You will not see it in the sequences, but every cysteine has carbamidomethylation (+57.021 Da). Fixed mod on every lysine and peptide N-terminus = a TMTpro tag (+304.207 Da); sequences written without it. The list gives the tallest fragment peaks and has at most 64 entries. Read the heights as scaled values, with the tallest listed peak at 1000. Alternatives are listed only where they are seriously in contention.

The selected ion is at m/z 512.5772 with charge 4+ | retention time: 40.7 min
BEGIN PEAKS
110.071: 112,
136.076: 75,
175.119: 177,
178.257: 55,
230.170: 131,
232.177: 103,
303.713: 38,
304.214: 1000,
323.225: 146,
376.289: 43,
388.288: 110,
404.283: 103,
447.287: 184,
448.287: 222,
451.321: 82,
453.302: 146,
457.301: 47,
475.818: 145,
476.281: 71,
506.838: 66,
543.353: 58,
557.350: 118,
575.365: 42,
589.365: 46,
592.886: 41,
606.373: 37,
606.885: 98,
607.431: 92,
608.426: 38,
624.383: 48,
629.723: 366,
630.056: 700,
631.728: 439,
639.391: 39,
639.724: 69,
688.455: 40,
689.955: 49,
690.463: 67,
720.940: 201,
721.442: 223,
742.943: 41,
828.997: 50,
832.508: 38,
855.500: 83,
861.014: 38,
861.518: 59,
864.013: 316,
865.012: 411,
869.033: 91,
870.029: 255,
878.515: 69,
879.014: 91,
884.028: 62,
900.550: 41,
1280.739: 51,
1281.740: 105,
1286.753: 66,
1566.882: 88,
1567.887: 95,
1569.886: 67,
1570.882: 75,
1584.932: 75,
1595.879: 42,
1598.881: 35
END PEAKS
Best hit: VKNYVIDKR
ID confidence: 99%
Modified residues: only the fixed ones
Chemical formula: C75[13C]21H162N18[15N]6O23
Error: +1.3 ppm
Intensity explained: 27%
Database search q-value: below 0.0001
Precursor neutral mass: 2046.280 Da
Order taken from the database: K2-N3, I6-D7
Annotation:
136.08: Imm-Y
175.12: y1
304.21: y2²⁺
376.29: a1
404.28: b1
475.82: b3²⁺
557.35: b4²⁺
606.89: b5²⁺
720.94: b7²⁺
721.44: b7²⁺ 13C

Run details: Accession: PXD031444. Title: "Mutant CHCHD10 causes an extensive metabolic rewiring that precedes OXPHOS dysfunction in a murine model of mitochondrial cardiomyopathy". The sample was taken from Mus musculus. Conditions of this sample: material: heart. Digestion of the proteins employed trypsin. For these measurements the instrument was Orbitrap Fusion Lumos and fragmentation was done by HCD.